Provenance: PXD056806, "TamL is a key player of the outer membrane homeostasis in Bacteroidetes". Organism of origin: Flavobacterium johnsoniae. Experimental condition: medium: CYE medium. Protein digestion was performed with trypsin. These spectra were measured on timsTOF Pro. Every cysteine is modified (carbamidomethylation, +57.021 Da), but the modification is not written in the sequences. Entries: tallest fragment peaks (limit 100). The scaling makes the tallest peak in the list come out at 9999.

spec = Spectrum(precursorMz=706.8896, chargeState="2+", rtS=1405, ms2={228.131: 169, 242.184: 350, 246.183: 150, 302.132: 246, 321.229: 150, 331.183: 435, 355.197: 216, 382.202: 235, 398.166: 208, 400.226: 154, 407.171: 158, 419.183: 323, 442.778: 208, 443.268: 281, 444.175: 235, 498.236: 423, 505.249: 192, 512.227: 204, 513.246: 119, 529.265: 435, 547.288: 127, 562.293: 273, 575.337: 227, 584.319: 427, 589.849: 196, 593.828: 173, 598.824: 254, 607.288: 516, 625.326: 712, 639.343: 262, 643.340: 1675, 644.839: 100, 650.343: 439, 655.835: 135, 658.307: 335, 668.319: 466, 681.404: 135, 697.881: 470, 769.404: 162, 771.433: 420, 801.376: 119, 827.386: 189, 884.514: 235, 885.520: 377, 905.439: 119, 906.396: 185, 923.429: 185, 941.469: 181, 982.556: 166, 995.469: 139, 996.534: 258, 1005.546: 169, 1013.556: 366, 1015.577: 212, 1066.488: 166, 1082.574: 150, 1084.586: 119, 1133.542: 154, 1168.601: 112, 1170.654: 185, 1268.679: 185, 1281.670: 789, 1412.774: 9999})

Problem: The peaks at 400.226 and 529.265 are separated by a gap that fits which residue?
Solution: The gap amounts to 129.039; the matching residue is glutamate (E) at residue mass 129.043.

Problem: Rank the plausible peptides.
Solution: LNTAEIKPNGEVK
Confidence: almost certain, 99%

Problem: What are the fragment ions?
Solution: 228.13 b2+ | 246.18 y2+ | 302.13 int. TAE | 382.20 b4-H2O+ | 398.17 int. PNGE | 400.23 b4+ | 512.23 b5-NH3+ | 529.27 b5+ | 584.32 y11-H2O++ | 625.33 b6-NH3+ | 643.34 y6+ | 650.34 y12++ | 697.88 parent-H2O++ | 771.43 y7+ | 884.51 y8+ | 996.53 y9-NH3+ | 1013.56 y9+ | 1084.59 y10+ | 1168.60 y11-NH3+ | 1281.67 y12-H2O+ | 1412.77 parent+